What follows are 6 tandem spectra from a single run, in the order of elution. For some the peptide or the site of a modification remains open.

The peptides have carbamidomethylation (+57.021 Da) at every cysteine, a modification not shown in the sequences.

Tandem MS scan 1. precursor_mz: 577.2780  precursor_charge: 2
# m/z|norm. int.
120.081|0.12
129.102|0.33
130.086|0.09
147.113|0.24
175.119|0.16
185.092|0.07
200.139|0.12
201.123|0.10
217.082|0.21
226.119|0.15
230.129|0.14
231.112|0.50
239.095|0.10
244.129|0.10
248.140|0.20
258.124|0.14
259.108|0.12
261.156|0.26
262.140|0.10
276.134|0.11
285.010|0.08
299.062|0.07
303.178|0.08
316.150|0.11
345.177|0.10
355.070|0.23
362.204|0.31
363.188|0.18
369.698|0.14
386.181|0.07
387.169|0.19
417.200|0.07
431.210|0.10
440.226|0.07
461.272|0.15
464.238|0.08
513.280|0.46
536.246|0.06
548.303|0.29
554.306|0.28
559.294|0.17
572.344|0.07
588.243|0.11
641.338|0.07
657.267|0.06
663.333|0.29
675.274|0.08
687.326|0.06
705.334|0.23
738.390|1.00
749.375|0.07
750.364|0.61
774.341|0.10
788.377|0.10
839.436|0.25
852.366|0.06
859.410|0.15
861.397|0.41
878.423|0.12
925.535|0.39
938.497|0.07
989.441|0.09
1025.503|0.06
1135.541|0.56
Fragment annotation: 120.081 = Imm-F, 129.102 = y1-18, 130.086 = y1-17, 147.113 = y1, 244.129 = y2-17, 248.140 = a2, 258.124 = b2-18, 259.108 = b2-17, 261.156 = y2, 276.134 = b2, 345.177 = y3-17, 362.204 = y3, 386.181 = b3-18, 387.169 = b3-17, 461.272 = y4, 548.303 = y5, 588.243 = b5-18, 663.333 = y6, 675.274 = b6-18, 750.364 = y7, 774.341 = b7-18, 861.397 = y8-17, 878.423 = y8, 989.441 = b9-18
Putative peptide: QFQSN[Deamidated]SVTNK
Posterior probability: 99%
Could also be: none
PTMs: deamidation on N5; Precursor mass error: +0.3 ppm; Order taken from the database: Q1-F2

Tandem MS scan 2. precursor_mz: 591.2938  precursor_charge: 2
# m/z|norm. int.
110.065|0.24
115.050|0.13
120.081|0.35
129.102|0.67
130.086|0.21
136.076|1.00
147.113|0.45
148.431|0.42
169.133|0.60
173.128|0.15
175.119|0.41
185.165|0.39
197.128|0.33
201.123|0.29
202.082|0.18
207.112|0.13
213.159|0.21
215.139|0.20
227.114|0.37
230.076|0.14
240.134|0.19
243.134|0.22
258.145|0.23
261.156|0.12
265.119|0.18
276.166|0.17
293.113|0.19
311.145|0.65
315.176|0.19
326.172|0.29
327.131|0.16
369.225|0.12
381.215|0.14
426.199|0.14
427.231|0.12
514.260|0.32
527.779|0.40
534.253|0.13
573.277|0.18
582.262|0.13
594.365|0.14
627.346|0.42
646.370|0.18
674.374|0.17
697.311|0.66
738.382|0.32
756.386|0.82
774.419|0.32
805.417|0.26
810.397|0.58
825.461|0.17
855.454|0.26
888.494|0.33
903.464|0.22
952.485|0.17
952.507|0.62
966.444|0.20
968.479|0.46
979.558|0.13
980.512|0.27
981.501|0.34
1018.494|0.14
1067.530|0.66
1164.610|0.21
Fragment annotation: 115.050 = b2, 202.082 = a3, 227.114 = y2, 230.076 = b3, 326.172 = internal PVE, 327.131 = b4, 426.199 = b5, 427.231 = y4, 514.260 = y5, 627.346 = y6, 738.382 = y7-18, 756.386 = y7, 855.454 = y8, 952.507 = y9, 1067.530 = y10
Putative peptide: GGDPVELSSLAH
Posterior probability: 99%
Could also be: none
PTMs: none; Precursor mass error: +0.5 ppm; Order taken from the database: S9-L10, A11-H12

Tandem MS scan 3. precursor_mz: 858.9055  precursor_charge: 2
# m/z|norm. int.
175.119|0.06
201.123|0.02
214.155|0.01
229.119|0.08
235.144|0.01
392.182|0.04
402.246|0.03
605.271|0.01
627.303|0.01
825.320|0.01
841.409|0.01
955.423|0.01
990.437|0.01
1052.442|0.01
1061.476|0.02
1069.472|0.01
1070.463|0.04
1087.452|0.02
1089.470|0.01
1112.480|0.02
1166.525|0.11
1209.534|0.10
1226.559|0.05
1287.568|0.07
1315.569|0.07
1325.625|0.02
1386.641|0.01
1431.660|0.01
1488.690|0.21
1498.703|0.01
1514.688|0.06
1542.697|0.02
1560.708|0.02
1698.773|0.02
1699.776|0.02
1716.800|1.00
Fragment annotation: -
Putative peptide: no peptide assigned

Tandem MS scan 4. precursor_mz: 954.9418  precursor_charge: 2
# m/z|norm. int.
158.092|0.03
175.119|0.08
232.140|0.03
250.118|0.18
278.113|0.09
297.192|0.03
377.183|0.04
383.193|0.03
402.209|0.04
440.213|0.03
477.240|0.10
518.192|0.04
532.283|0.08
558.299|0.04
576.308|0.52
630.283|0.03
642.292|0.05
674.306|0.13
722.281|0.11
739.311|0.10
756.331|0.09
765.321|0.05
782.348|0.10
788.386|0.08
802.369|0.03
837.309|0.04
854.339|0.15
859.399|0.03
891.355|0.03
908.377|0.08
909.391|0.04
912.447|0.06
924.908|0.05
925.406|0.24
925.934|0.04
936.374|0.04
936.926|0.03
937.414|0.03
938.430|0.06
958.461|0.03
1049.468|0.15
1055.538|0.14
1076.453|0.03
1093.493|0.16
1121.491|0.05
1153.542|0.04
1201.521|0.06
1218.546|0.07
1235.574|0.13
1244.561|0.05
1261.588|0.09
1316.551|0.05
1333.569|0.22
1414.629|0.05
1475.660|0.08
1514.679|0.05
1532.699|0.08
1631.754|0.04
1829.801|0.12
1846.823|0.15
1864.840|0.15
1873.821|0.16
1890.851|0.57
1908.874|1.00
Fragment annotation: 158.092 = y1-17, 175.119 = y1, 232.140 = y2, 250.118 = a2, 278.113 = b2, 377.183 = b3, 383.193 = internal APDV, 402.209 = y4-18, 477.240 = y5, 558.299 = y6-18, 576.308 = y6, 674.306 = y7-17, 788.386 = y8, 837.309 = b8-17, 854.339 = b8, 936.374 = b9-17, 1055.538 = y11, 1093.493 = a11, 1121.491 = b11, 1201.521 = b12-17, 1218.546 = b12, 1316.551 = b13-17, 1333.569 = b13, 1414.629 = b14-18, 1475.660 = y15, 1514.679 = y16-18, 1532.699 = y16, 1631.754 = y17, 1908.874 = p
Putative peptide: NYVGPGIDVPAPDVGTSGR + a calcium ion in place of two protons (+37.947 Da) (site open)
Posterior probability: 90%
Could also be: none

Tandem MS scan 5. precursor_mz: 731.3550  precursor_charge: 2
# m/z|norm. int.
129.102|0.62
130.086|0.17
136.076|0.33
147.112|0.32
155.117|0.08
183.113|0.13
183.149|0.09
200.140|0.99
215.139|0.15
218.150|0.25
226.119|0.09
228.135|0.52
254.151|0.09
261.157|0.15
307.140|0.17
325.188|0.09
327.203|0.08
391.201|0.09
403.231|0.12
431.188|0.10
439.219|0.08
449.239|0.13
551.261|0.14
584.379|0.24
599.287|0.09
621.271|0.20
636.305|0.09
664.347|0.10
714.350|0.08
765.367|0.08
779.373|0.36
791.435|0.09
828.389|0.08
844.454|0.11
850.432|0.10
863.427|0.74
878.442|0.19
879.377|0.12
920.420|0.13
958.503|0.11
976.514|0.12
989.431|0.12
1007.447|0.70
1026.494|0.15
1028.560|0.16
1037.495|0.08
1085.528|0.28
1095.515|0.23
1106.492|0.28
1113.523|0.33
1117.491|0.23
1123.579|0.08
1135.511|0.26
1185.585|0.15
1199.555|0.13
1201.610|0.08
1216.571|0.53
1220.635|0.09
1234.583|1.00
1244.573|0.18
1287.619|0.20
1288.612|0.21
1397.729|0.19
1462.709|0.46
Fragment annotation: 129.102 = y1-18, 130.086 = y1-17, 136.076 = Imm-Y, 147.112 = y1, 200.140 = a2, 218.150 = y2, 228.135 = b2, 327.203 = b3, 599.287 = y5, 863.427 = b8, 920.420 = y8, 989.431 = y9-18, 1007.447 = y9, 1026.494 = b9, 1085.528 = a10, 1095.515 = b10-18, 1113.523 = b10, 1117.491 = y10-18, 1135.511 = y10, 1216.571 = y11-18, 1234.583 = y11, 1244.573 = b11
Putative peptide: NIVQSALDYSMAK, carrying a sodium ion in place of a proton (+21.982 Da) at an undetermined site
Posterior probability: 90%
Could also be: none

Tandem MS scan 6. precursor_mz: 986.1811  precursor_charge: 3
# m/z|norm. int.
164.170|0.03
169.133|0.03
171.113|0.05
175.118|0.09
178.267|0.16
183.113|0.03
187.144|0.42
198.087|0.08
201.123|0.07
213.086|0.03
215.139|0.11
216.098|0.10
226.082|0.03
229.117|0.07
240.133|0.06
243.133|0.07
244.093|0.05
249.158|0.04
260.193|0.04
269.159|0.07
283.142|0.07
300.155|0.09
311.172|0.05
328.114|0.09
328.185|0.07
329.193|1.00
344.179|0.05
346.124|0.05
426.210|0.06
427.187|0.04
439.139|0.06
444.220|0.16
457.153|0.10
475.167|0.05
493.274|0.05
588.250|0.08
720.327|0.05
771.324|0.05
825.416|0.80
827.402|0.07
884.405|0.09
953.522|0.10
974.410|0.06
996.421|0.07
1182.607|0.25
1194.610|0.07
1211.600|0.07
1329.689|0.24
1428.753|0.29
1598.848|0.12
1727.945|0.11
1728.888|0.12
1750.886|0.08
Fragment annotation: 171.113 = internal LG, 175.118 = y1, 183.113 = internal TV-18, 187.144 = a2, 198.087 = internal GGT-18, 201.123 = internal TV, 215.139 = b2, 216.098 = internal GGT, 229.117 = internal VE, 243.133 = internal EL, 283.142 = internal PAN, 300.155 = internal IEG, 311.172 = b4-18, 328.114 = internal EDT-18, 329.193 = y3, 344.179 = internal TEL, 346.124 = internal EDT, 426.210 = y4-18, 427.187 = y4-17, 444.220 = y4, 475.167 = internal EDTE, 825.416 = y8, 953.522 = y9, 1182.607 = y11, 1211.600 = b12-18, 1329.689 = y12, 1428.753 = y13, 1598.848 = y15
Putative peptide: TLGGTVEDTELIEGLVFTQKPANVN[Deamidated]GPR
Posterior probability: 90%
Could also be: none
PTMs: deamidation on N25; Precursor mass error: +0.9 ppm; Order taken from the database: T1-L2, G3-E13, G14-L15, T18-Q19, P21-V24, G26-P27

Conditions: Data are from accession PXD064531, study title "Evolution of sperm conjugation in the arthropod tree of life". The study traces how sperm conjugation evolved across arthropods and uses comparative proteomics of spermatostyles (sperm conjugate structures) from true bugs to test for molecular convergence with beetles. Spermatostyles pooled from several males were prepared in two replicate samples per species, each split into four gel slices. Conditions of this sample: organism: Cuerna striata; material: spermatostyles (pooled from several males); extract: SDS-PAGE gel slice, in-gel tryptic digest; fraction: gel slice 2. Protease used: trypsin. Acquired on Orbitrap Fusion Lumos.